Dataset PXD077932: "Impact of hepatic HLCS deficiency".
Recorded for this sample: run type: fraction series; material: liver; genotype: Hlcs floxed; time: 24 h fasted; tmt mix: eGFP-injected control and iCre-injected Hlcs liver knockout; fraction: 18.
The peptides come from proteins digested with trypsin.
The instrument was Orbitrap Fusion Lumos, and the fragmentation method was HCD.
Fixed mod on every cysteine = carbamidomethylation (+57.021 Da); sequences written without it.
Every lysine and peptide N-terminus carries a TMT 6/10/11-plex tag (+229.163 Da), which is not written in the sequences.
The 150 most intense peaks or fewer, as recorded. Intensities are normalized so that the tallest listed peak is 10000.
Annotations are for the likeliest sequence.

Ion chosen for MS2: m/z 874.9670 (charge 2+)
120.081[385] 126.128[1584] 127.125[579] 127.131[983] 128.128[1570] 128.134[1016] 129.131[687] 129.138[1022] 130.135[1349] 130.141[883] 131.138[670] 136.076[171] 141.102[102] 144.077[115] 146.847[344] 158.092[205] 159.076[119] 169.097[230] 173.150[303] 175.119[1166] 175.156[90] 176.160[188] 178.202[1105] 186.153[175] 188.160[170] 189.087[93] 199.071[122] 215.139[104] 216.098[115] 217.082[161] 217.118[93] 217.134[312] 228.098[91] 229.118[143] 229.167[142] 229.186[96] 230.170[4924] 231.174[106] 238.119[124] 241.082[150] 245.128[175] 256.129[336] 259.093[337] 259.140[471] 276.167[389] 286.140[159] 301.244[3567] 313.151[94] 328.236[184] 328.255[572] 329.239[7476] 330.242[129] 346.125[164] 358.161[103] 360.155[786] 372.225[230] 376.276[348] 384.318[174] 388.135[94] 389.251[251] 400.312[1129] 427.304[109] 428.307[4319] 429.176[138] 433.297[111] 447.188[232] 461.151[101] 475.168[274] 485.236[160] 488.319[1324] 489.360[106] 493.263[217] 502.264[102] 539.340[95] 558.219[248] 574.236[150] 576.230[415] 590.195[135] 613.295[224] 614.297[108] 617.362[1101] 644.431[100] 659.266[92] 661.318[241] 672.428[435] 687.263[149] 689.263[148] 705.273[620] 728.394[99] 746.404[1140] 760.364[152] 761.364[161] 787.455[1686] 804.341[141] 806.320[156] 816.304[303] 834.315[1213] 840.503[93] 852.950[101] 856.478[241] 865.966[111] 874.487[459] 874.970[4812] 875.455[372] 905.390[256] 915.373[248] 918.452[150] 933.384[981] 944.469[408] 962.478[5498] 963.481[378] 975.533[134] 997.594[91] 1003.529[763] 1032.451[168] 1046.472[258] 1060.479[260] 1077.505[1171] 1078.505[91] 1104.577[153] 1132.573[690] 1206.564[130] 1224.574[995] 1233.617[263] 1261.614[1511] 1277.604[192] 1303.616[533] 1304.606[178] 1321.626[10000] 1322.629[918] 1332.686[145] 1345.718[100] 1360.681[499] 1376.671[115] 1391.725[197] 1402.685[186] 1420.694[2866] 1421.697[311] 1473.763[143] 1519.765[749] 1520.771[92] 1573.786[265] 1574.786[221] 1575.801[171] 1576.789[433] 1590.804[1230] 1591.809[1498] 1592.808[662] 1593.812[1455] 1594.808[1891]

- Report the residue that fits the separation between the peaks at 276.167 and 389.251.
  Difference 113.084, in line with leucine or isoleucine (L/I) (residue mass 113.084).

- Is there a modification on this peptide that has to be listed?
  No reportable modification.

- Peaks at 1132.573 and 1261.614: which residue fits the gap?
  The two peaks differ by 129.041; this matches glutamate (E), residue mass 129.043.

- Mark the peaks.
  120.081	Imm-F
126.128	reporter ion
127.125	reporter ion
127.131	reporter ion
128.128	reporter ion
128.134	reporter ion
129.131	reporter ion
129.138	reporter ion
130.135	reporter ion
130.141	reporter ion
131.138	reporter ion
158.092	y1-NH3
175.119	y1
189.087	internal-SE-CO
199.071	internal-SE-H2O
215.139	internal-IT
217.082	internal-SE
217.134	internal-PF-CO
229.118	internal-EV
230.170	intact tag
231.174	intact tag+i
241.082	internal-EE-H2O
245.128	internal-PF
259.093	internal-EE
259.140	y2-NH3
276.167	y2
301.244	a1
329.239	b1
330.242	b1+i
346.125	internal-SEE
358.161	internal-EEV
360.155	internal-PFD
372.225	y3-NH3
388.135	internal-EEE
389.251	y3
400.312	a2
428.307	b2
447.188	internal-PFDS
461.151	internal-DSEE
475.168	internal-SEEE
488.319	y4
576.230	internal-PFDSE
617.362	y5
644.431	a4
661.318	y11²⁺
672.428	b4
705.273	internal-PFDSEE
728.394	y6-H2O
746.404	y6
787.455	b5
856.478	b6-H2O
865.966	prec-H2O²⁺
874.970	prec²⁺
944.469	y8-H2O
962.478	y8
963.481	y8+i
975.533	a7
1003.529	b7
1060.479	y9-NH3
1077.505	y9
1078.505	y9+i
1104.577	a8
1132.573	b8
1206.564	y10-H2O
1224.574	y10
1233.617	a9
1261.614	b9
1303.616	y11-H2O
1321.626	y11
1322.629	y11+i
1332.686	a10
1360.681	b10
1402.685	y12-H2O
1420.694	y12
1421.697	y12+i
1473.763	b11

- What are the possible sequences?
  VVPFDSEEEVITR
Confidence: 99%
Alternatives: none

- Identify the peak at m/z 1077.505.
  The peak at m/z 1077.505 is assigned to y9, which represents the last 9 residues (DSEEEVITR), charge 1+.

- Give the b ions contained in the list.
  b1, b2, b4, b5, b7, b8, b9, b10 and b11.